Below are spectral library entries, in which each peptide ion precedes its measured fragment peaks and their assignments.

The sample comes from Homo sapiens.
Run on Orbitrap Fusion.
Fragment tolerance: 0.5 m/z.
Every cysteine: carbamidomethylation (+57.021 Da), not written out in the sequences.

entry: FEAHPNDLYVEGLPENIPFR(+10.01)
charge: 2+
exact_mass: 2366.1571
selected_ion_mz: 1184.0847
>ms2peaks
159.1,42
181.1,24
185.1,20 (y1)
209.1,24
212.1,28
226.1,42
235.2,16
259.0,15 (b2-18)
260.1,16
327.1,22
328.1,16
333.1,38
341.2,42
346.2,15
365.2,14
366.2,26
369.1,14
389.1,14
411.2,19 (y3-18)
412.2,15
426.2,21
429.3,42 (y3)
434.2,27
435.2,25
440.1,20
454.2,24
457.2,92 (a4)
458.2,26
469.2,18
485.1,52 (b4)
486.2,36
549.2,20
582.3,16 (b5)
656.2,31 (y5)
657.3,18 (y5 iso1)
668.4,17
679.2,16 (b6-17)
784.3,33
785.3,16 (y6)
792.4,22
793.3,14
811.3,27 (b7)
872.4,15
882.5,67 (y7)
883.4,25 (y7 iso1)
924.4,18 (b8)
942.0,18 (y16^2)
947.5,19
995.3,18
996.4,38
997.4,22
1001.6,22
1002.4,21
1011.5,16
1018.5,22
1019.5,17
1030.5,20
1046.2,30 (y18^2)
1052.5,41 (y9)
1053.6,25 (y9 iso1)
1054.5,16
1087.4,25 (b9)
1088.4,15 (b9 iso1)
1094.4,23
1095.5,23
1101.4,21
1119.8,17
1120.6,15
1159.5,17
1160.5,22
1163.5,15
1166.7,17
1175.3,63 (precursor-18^2)
1176.1,60
1181.5,43 (y10)
1186.5,20 (b10)
1208.5,30
1273.5,16
1274.4,16
1280.6,44 (y11)
1281.6,32 (y11 iso1)
1315.5,17 (b11)
1318.5,15
1319.6,18
1371.6,17
1372.6,16
1373.7,16
1420.6,17
1443.7,33 (y12)
1444.7,29 (y12 iso1)
1445.6,22
1485.7,16 (b13)
1556.7,28 (y13)
1557.8,29 (y13 iso1)
1558.7,15
1785.7,20
1786.6,20
1882.8,82 (y16)
1883.8,100 (y16 iso1)
1884.8,51
Est. probability: 99%

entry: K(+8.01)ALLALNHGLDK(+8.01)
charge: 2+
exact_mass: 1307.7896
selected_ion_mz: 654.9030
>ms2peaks
120.1,7
129.1,16
136.1,11
137.1,67 (y1-18)
155.1,20 (y1)
169.1,9
171.1,7
173.1,13
175.1,11
183.1,11
185.1,20
190.1,13 (b2-18)
199.1,11
200.1,8
201.1,9
203.2,13
208.2,11 (b2)
212.1,9
216.0,7
226.1,30
227.0,15
244.1,43
252.2,8 (y2-18)
270.1,15 (y2)
272.2,8
273.2,10
293.2,7 (a3)
298.2,10
303.2,19 (b3-18)
311.1,7
321.2,19 (b3)
326.1,7
329.3,7
339.2,17
340.2,11
341.2,9
344.1,7
357.1,26
358.2,7
383.3,8 (y3)
400.2,16
406.3,9 (a4)
412.2,8
423.2,11 (y4-17)
424.1,8
427.9,36
429.2,21
434.3,17 (b4)
440.3,20 (y4)
464.0,7
476.4,100
477.3,13
505.3,7 (b5)
529.3,26
537.3,7
541.3,9
551.4,10 (y10^2)
566.3,7
569.3,8
577.3,17 (y5)
578.2,14
586.6,7
606.4,12
610.4,26
623.4,10
637.2,7
644.3,12
645.5,20
646.3,15
691.4,14 (y6)
693.3,15
721.4,9
757.4,9
764.3,20
765.3,10
804.4,17 (y7)
811.5,9
834.4,9
851.4,42 (b8-18)
852.3,19 (b8-18 iso1)
853.4,9
854.4,54
855.5,26
857.5,7 (y8-18)
858.4,9 (y8-17)
875.4,42 (y8)
876.4,17 (y8 iso1)
934.5,7
951.5,84
952.5,51
953.4,16
964.5,9
988.5,33 (y9)
989.5,15 (y9 iso1)
1023.5,7
1064.5,13
1101.6,21 (y10)
1102.6,14 (y10 iso1)
1172.6,20 (y11)
1173.6,14 (y11 iso1)
Est. probability: 99%

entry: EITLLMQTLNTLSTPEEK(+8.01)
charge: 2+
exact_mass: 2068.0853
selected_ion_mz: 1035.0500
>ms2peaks
185.2,6
187.1,14
197.2,10
199.2,8
215.2,41 (a2)
216.2,9
225.1,8 (b2-18)
227.2,14
243.1,24 (b2)
244.1,6
245.1,6
260.1,6
266.2,11 (y2-18)
283.3,7
284.2,22 (y2)
308.2,20
310.2,8
311.2,8
326.2,52 (b3-18)
327.2,11
328.2,18
329.2,8
344.2,34 (b3)
345.2,7
356.2,20
357.2,8
374.2,6
393.2,6
395.2,10 (y3-18)
411.3,10
412.2,8
413.2,9 (y3)
421.2,8
429.3,11 (a4)
430.3,6
439.3,49 (b4-18)
440.3,16 (b4-18 iso1)
441.3,8
456.2,8
457.2,42 (b4)
458.2,12 (b4 iso1)
459.2,6
474.2,6
492.2,10 (y4-18)
509.3,7
510.3,100 (y4)
511.3,24 (y4 iso1)
525.3,8
542.3,9 (a5)
543.3,7
552.3,17 (b5-18)
553.3,8
569.5,6
570.4,26 (b5)
571.4,10 (b5 iso1)
588.3,8
611.3,24 (y5)
612.3,10 (y5 iso1)
636.3,6
645.3,8
653.4,7
654.3,7
671.3,6
680.3,7 (y6-18)
683.5,7 (b6-18)
698.4,35 (y6)
699.4,13 (y6 iso1)
701.4,8 (b6)
784.4,7
811.5,13 (y7 or b7-18)
812.5,7
894.5,6 (y8-18)
912.4,22 (y8 or b8-18)
913.4,12
1008.5,6 (y9-18)
1009.4,6 (y9-17)
1026.5,32 (y9)
1027.4,17 (y9 iso1)
1139.6,23 (y10)
1140.6,13
1211.6,21
1212.6,12
1223.6,6 (y11-17)
1240.6,34 (y11)
1241.6,22
1242.6,6
1351.6,19 (y12-17)
1352.6,12 (y12-17 iso1)
1368.6,23 (y12)
1369.6,17 (y12 iso1)
1370.7,7
1464.7,6
1482.7,8 (y13-17)
1483.7,6 (y13-17 iso1)
1499.7,32 (y13)
1500.6,32 (y13 iso1)
1501.7,12
1612.7,13 (y14)
1613.7,14 (y14 iso1)
1614.7,6
Est. probability: 99%

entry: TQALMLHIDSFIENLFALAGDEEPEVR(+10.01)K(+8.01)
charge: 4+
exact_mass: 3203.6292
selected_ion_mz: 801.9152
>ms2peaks
159.1,22
185.1,36
187.1,16
195.0,23
199.1,22
200.1,16
202.1,14 (a2)
207.1,19
219.1,16
226.2,18
227.1,21
229.1,19
230.1,54 (b2)
233.1,23
235.1,15
242.1,17
243.1,19
244.1,28
245.0,16
261.1,15
301.1,21 (b3)
302.1,20
323.8,18 (y5^2)
332.1,20
339.2,14
357.1,15
375.2,15
420.3,21 (y3)
443.3,16
495.2,16
539.3,18
547.3,27
574.4,26 (y10^2)
610.8,16
620.6,21
621.6,14
629.4,17 (y5-17 or b11^2)
630.6,20
631.5,16
636.3,15
639.3,17
641.3,20
646.4,63 (y5)
647.4,16 (y5 iso1)
660.2,14
666.4,25 (y12^2)
681.4,24
685.7,19
688.3,17
693.4,26
717.5,17
734.5,14
739.6,18
740.4,23
749.5,18
750.5,35 (b13^2)
775.5,28 (y6)
786.2,15
793.6,16
794.4,14
798.5,19
807.5,21 (b14^2)
826.3,14
831.5,15
850.0,15
853.7,18 (y15^2)
904.4,29 (y7)
922.4,37
923.5,24
940.5,18
943.6,15
944.5,15
955.4,15
956.4,15
1019.5,16 (y8)
1028.4,21
1051.5,24
1052.4,17
1053.4,14
1059.4,15
1061.5,17
1062.5,16
1075.5,23
1076.5,100 (y9)
1077.4,46 (y9 iso1)
1078.5,24
1141.5,24
1147.5,69 (y10)
1148.5,39 (y10 iso1)
1149.5,15
1191.6,17
1223.5,18
1257.6,19 (b11)
1260.6,42 (y11)
1261.6,20 (y11 iso1)
1270.6,16
1331.6,32 (y12)
1332.6,19 (y12 iso1)
1384.6,18
1478.7,15 (y13)
Est. probability: 99%

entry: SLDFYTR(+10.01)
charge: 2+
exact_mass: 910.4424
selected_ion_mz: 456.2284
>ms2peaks
98.1,2
101.1,2
102.1,3
104.1,5
110.1,5
120.1,20 (imm F)
121.2,1
122.1,2
127.1,5
128.1,3
129.1,4
130.1,2
136.1,13 (imm Y)
137.1,7
143.1,2
146.1,4
147.0,3
155.1,5
157.1,7
159.0,2
167.1,5 (y1-18)
169.1,2
173.1,100 (a2)
174.1,11
175.1,6
183.1,4 (b2-18)
184.1,2
185.1,16 (y1)
187.1,2
195.1,1
197.1,2
199.1,3
200.1,2
201.1,15 (b2)
202.1,1
209.0,2
213.2,1
215.1,3
217.1,3
223.1,2
226.1,2
229.1,3
234.1,2
235.1,7
236.1,2
237.1,2
242.2,1
244.1,2
245.1,2
247.1,2
251.1,2
252.1,10
253.1,2
254.1,2
263.1,5
264.1,1
265.0,4
268.1,9 (y2-18)
272.1,2
283.1,3
284.2,2
286.1,5 (y2)
298.1,2
311.2,2
316.1,3 (b3)
344.2,1
345.2,4
353.2,2
359.3,3
367.2,2
376.1,3
380.1,1
385.3,2
389.1,1
413.2,2
426.2,2
431.2,5 (y3-18)
447.0,2
449.2,11 (y3)
460.2,3
498.3,2
527.2,2
561.2,2
578.2,2
580.3,2
581.3,2
585.3,2
595.3,3
596.2,30 (y4)
597.2,8 (y4 iso1)
682.4,1
693.3,3 (y5-18)
694.3,2
700.3,2
708.3,2
710.3,2
711.2,46 (y5)
712.2,14 (y5 iso1)
728.3,2
737.3,2
Est. probability: 99%

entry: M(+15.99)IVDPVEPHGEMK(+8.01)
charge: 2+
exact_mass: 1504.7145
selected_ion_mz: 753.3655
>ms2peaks
129.1,8
130.1,4
136.1,7
137.1,13 (y1-18)
141.1,4
155.1,10 (y1)
159.0,5
169.1,37
170.1,4
175.0,4
185.1,8
197.1,11
214.0,5
215.0,5
226.1,4
233.1,100 (a2)
234.1,14
235.1,11
242.1,10
258.1,5
261.1,38 (b2)
262.1,5
268.2,10 (y2-18)
283.2,7
284.1,11
286.1,6 (y2)
296.2,12
301.1,35
326.1,6
327.2,6
338.1,5
355.2,17
360.2,31 (b3)
361.2,7 (b3 iso1)
383.1,6
389.2,4
400.2,54
411.2,11
412.2,5
421.2,7
454.3,10 (y4-18)
468.2,4
472.2,15 (y4)
475.2,10 (b4)
476.2,6
480.2,5
485.2,4
487.3,5
500.3,5
513.2,9
516.4,15 (y9^2)
525.3,4
532.2,5
552.2,6
560.2,6
568.4,5
569.4,6
570.2,5
598.3,4
600.2,6
609.3,9 (y5)
619.2,4
645.9,7
671.3,4 (b6)
688.3,11 (y6-18)
689.3,5
690.3,4
705.4,4
706.3,65 (y6)
707.3,22 (y6 iso1)
708.3,6
735.3,5
736.3,8
737.4,7
744.5,6
745.4,5
746.3,11
747.2,5
817.3,11 (y7-18)
835.3,12 (y7)
836.3,5 (y7 iso1)
877.3,7
878.4,4
895.4,5
934.4,5 (y8)
999.4,10
1000.4,6
1013.4,5 (y9-18)
1014.5,5 (y9-17)
1031.5,77 (y9)
1032.4,45 (y9 iso1)
1033.4,16
1129.4,5
1146.5,26 (y10)
1147.5,15 (y10 iso1)
1148.4,6
1154.4,4
1245.6,18 (y11)
1246.5,14 (y11 iso1)
1247.5,8
Est. probability: 99%